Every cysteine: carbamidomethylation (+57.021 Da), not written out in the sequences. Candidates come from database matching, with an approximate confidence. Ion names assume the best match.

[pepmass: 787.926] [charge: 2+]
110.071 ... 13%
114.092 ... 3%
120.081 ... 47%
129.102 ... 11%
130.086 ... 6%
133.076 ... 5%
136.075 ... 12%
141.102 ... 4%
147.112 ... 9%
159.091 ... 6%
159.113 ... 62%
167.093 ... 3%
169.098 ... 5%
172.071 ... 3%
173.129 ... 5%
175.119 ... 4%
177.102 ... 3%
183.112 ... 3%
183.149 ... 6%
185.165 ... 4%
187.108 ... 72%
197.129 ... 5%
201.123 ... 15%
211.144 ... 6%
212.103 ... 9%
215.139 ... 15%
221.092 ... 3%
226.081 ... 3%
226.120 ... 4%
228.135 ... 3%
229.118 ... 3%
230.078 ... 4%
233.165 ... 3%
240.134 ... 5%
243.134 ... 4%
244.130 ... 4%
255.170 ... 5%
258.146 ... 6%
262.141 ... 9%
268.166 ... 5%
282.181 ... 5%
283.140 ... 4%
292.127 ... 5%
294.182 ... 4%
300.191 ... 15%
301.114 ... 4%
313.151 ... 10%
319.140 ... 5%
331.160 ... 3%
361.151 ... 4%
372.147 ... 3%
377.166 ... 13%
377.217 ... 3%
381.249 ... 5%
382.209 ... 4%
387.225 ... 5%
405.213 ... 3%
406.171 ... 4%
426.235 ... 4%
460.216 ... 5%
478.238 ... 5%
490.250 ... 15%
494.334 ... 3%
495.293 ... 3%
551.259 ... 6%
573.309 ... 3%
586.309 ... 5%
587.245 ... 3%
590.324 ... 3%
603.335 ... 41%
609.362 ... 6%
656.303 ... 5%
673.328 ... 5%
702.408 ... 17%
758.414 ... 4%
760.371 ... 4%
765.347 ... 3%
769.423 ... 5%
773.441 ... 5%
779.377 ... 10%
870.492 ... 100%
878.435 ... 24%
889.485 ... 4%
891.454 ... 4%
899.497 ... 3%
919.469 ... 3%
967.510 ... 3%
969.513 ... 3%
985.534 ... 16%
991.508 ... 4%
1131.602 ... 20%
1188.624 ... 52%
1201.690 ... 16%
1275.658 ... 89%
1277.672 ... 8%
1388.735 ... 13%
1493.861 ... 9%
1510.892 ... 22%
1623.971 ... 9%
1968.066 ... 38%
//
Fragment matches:
y1 +K: 147.11
y2 +S[+27.9949]: 262.14
y3 +D: 377.17
y4 +L: 490.25
y5 +L: 603.34
y6 +V: 702.41
y7 +A: 773.44
y8 +P: 870.49
y10 +FN: 1131.60
y11 +G: 1188.62
y12 +S: 1275.66
y13 +I: 1388.74
b2 +SV: 187.11
b3 +I: 300.19
b4 +S: 387.23
y1-H2O: 129.10
y1-NH3: 130.09
y2-H2O: 244.13
y5-NH3: 586.31
y9-NH3: 967.51
b2-H2O: 169.10
b3-H2O: 282.18
b5-H2O: 426.24
a2: 159.11
internal IS-CO: 173.13
internal IS-H2O: 183.11
internal IS: 201.12
internal NP: 212.10
internal LD: 229.12
internal ISG-H2O: 240.13
internal ISG: 258.15
internal PAV: 268.17
internal NPA: 283.14
internal SGF: 292.13
internal GFN: 319.14
internal PAVL: 381.25
internal NPAV: 382.21
internal ISGF: 405.21
internal SGFN: 406.17
internal PAVLL: 494.33
internal PAVLLD: 609.36
imm F: 120.08
Ranking: {"SVISGFNPAVLLDS[+27.9949]K": "fairly confident, 90%"}
Modified residues: formylation on S14 | Elemental formula: C71H115N17O23 | Matched intensity: 65% | Measured neutral mass: 1573.837 Da | Order not fixed by the main ion series: S1-V2, F6-N7

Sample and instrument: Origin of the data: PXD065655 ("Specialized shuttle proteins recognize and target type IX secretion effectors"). Origin (species): Flavobacterium johnsoniae. Experimental condition: strain: CJ1827 (streptomycin-resistant derivative of ATCC 17061); material: cell lysate; medium: Casitone Yeast Extract (CYE); extract: anti-GFP co-immunoprecipitation after DSSO cross-linking. The proteins were cleaved with trypsin. Mass spectrometer used: Q Exactive Plus. Charge deconvolution was applied to those fragments whose charge was readable.